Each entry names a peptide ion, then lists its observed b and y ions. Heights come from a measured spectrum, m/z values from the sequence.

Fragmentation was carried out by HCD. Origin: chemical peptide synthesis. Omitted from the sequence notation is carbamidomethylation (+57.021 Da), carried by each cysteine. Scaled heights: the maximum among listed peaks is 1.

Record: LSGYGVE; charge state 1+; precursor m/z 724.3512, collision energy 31
(148.0604,0.848) y_1;
(201.1234,1.000) b_2;
(247.1288,0.644) y_2;
(258.1448,0.763) b_3;
(304.1503,0.373) y_3;
(421.2082,0.339) b_4;
(467.2137,0.424) y_4;
(478.2296,0.644) b_5;
(524.2351,0.305) y_5;
(577.2980,0.525) b_6

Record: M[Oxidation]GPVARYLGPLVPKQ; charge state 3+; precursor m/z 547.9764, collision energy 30
(147.0764,0.320) y_1;
(205.0641,0.230) b_2;
(275.1714,0.090) y_2;
(302.1169,0.020) b_3;
(314.6654,0.030) b_6^2;
(341.2183,0.240) y_6^2;
(369.7291,0.040) y_7^2;
(372.2242,1.000) y_3;
(396.1971,0.070) b_7^2;
(401.1853,0.010) b_4;
(452.7391,0.030) b_8^2;
(471.2926,0.140) y_4;
(481.2498,0.090) b_9^2;
(529.7762,0.130) b_10^2;
(584.3766,0.050) y_5;
(585.8533,0.040) y_10^2;
(586.3182,0.090) b_11^2;
(621.3719,0.190) y_11^2;
(628.3235,0.030) b_6;
(635.8525,0.020) b_12^2;
(670.9061,0.080) y_12^2;
(681.4294,0.080) y_6;
(719.4324,0.320) y_13^2;
(738.4509,0.130) y_7;
(747.9432,0.190) y_14^2;
(791.3868,0.040) b_7;
(904.4709,0.060) b_8;
(961.4924,0.140) b_9;
(1171.6293,0.030) b_11;
(1270.6976,0.040) b_12

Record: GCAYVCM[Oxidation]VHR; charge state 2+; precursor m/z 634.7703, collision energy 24
(175.1190,0.300) y_1;
(218.0594,0.390) b_2;
(289.0965,0.670) b_3;
(312.1779,0.290) y_2;
(409.1940,0.070) y_6^2;
(411.2463,0.130) y_3;
(452.1598,0.280) b_4;
(490.7257,0.410) y_7^2;
(526.2442,0.520) y_8^2;
(551.2283,0.170) b_5;
(558.2817,0.080) y_4;
(606.2596,0.140) y_9^2;
(718.3123,1.000) y_5;
(817.3807,0.730) y_6;
(858.2943,0.060) b_7;
(957.3627,0.090) b_8;
(980.4441,0.540) y_7;
(1051.4812,0.390) y_8;
(1094.4216,0.260) b_9

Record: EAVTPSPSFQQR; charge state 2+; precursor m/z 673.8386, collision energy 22
(201.0870,0.090) b_2;
(300.1554,0.160) b_3;
(381.6983,0.030) y_6^2;
(401.2031,0.280) b_4;
(425.2143,0.010) y_7^2;
(431.2361,0.020) y_3;
(473.7407,0.370) y_8^2;
(524.2645,0.320) y_9^2;
(573.7988,0.040) y_10^2;
(585.2878,0.020) b_6;
(665.3365,0.060) y_5;
(762.3893,0.150) y_6;
(849.4213,0.050) y_7;
(946.4741,1.000) y_8;
(1047.5217,0.210) y_9;
(1146.5902,0.020) y_10

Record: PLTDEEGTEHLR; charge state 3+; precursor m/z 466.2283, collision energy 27
(175.1190,0.230) y_1;
(211.1441,0.310) b_2;
(213.1346,0.080) y_3^2;
(288.2030,0.230) y_2;
(312.1918,0.070) b_3;
(328.1797,0.060) y_5^2;
(421.2118,0.110) y_7^2;
(425.2619,0.280) y_3;
(427.2187,0.080) b_4;
(485.7331,0.140) y_8^2;
(543.2465,0.230) y_9^2;
(554.3045,0.230) y_4;
(556.2613,0.160) b_5;
(593.7704,1.000) y_10^2;
(650.3124,0.350) y_11^2;
(655.3522,0.170) y_5;
(841.4163,0.230) y_7;
(970.4589,0.120) y_8;
(1085.4858,0.140) y_9;
(1186.5334,0.040) y_10

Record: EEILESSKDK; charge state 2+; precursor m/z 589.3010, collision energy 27
(147.1128,0.120) y_1;
(259.0925,0.860) b_2;
(262.1397,0.110) y_2;
(372.1765,0.410) b_3;
(390.2347,0.050) y_3;
(403.7163,0.150) y_7^2;
(460.2584,0.420) y_8^2;
(477.2667,0.120) y_4;
(485.2606,0.080) b_4;
(524.7797,0.150) y_9^2;
(564.2988,0.680) y_5;
(614.3032,0.050) b_5;
(693.3414,0.960) y_6;
(806.4254,1.000) y_7;
(916.4622,0.010) b_8;
(919.5095,0.520) y_8;
(1031.4891,0.100) b_9;
(1048.5521,0.020) y_9

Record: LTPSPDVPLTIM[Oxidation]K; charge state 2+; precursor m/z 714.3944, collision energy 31
(147.1128,0.020) y_1;
(215.1390,0.200) b_2;
(294.1482,0.090) y_2;
(312.1918,0.020) b_3;
(359.7120,0.020) y_6^2;
(407.2323,0.040) y_3;
(508.2799,0.080) y_4;
(515.2861,1.000) y_9^2;
(558.8021,0.150) y_10^2;
(607.3285,0.620) y_11^2;
(621.3640,0.020) y_5;
(657.8523,0.090) y_12^2;
(718.4167,0.750) y_6;
(807.4247,0.020) b_8;
(817.4852,0.130) y_7;
(920.5088,0.020) b_9;
(932.5121,0.070) y_8;
(1029.5649,0.550) y_9;
(1116.5969,0.130) y_10;
(1213.6497,0.190) y_11